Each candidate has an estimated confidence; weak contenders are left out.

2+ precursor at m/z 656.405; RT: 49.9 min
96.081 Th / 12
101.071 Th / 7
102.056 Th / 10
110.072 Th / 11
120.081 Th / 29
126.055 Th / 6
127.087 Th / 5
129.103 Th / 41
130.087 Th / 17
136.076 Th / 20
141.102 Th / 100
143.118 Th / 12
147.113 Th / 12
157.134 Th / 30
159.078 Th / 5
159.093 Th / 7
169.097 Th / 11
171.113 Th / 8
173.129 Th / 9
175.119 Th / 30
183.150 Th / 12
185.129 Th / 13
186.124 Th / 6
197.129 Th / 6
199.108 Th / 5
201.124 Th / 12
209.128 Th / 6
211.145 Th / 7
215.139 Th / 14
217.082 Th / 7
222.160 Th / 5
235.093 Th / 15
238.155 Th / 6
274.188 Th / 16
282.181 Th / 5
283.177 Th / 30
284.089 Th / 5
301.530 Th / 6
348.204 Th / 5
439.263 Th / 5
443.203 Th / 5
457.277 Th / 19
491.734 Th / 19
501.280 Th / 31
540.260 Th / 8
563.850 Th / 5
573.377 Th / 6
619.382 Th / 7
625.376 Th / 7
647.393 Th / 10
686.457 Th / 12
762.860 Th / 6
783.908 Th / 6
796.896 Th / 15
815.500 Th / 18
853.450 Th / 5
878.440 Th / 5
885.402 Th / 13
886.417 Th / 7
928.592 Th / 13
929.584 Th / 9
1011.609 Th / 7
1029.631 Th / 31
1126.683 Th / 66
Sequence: K[Carbamidomethyl]PTLELLTLAR, probability 70%; alternatively [Carbamidomethyl]-KPTLELLTLAR, probability 20%
The doubt is over which residue is modified.
Species: Streptomyces peucetius; Neutral mass: 1310.795 Da
Annotation, assuming the first:
175.119: y1
573.377: y5
686.457: y6
815.500: y7
928.592: y8
1029.631: y9
1126.683: y10
563.850: y10 2+
283.177: b2
647.393: precursor-H2O 2+
102.056: imm(E)

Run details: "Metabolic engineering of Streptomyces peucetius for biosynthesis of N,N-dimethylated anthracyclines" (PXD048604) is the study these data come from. Sampled organism(s): Streptomyces peucetius subsp. caesius. Proteins were cut into peptides with trypsin. MS2 spectra: HCD, acquired on Q Exactive HF.